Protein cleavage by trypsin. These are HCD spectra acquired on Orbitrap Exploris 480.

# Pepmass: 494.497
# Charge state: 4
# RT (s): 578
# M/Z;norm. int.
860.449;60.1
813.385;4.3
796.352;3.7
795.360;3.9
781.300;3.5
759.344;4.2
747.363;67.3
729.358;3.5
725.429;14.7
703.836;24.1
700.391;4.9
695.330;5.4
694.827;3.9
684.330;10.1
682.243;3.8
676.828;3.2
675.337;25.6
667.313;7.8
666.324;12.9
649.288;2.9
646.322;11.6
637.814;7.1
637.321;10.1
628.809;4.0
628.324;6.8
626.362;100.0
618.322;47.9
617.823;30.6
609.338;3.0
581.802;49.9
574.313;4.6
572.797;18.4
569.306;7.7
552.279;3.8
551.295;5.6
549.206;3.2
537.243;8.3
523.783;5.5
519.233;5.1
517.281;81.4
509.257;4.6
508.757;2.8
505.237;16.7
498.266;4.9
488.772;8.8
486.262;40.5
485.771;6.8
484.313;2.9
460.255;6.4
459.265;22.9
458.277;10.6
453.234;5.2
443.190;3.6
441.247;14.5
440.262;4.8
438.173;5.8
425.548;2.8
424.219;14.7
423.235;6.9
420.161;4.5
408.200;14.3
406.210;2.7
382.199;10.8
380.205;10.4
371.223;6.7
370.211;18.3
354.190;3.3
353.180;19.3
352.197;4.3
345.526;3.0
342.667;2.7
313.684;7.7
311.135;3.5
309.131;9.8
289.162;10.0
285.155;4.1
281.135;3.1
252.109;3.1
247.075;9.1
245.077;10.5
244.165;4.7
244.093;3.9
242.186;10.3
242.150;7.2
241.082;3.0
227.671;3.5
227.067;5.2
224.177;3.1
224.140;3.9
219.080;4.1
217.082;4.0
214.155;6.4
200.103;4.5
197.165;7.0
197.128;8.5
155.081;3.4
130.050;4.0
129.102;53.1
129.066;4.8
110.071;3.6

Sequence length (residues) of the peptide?
It has 18 residues.

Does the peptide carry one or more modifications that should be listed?
No modifications to list.

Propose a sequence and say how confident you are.
  QLQAQDEEGGGHVPERPK [0.99]

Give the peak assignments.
[(244.165, "y2"), (626.362, "y5"), (313.684, "y5^2+"), (725.429, "y6"), (460.255, "y8^2+"), (488.772, "y9^2+"), (517.281, "y10^2+"), (581.802, "y11^2+"), (646.322, "y12^2+"), (703.836, "y13^2+"), (242.150, "b2"), (370.211, "b3"), (441.247, "b4"), (569.306, "b5"), (684.330, "b6"), (813.385, "b7"), (129.102, "y1-18"), (609.338, "y5-17"), (572.797, "y11-18^2+"), (637.321, "y12-18^2+"), (637.814, "y12-17^2+"), (694.827, "y13-18^2+"), (695.330, "y13-17^2+"), (759.344, "y14-17^2+"), (224.140, "b2-18"), (352.197, "b3-18"), (353.180, "b3-17"), (423.235, "b4-18"), (424.219, "b4-17"), (551.295, "b5-18"), (552.279, "b5-17"), (666.324, "b6-18"), (667.313, "b6-17"), (795.360, "b7-18"), (796.352, "b7-17"), (214.155, "a2"), (197.128, "int VP"), (200.103, "int QA"), (217.082, "int DE-28"), (227.067, "int DE-18"), (244.093, "int QD"), (245.077, "int DE"), (252.109, "int GGH"), (309.131, "int GGGH"), (443.190, "int QAQD"), (110.071, "immonium H")]

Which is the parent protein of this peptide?
Lymphocyte-specific protein 1 (LSP1, P33241), residues 43 to 60.

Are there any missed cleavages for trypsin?
Zero missed sites.

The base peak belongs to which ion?
The peak at m/z 626.362 is y5: the last 5 residues (PERPK), charge 1+.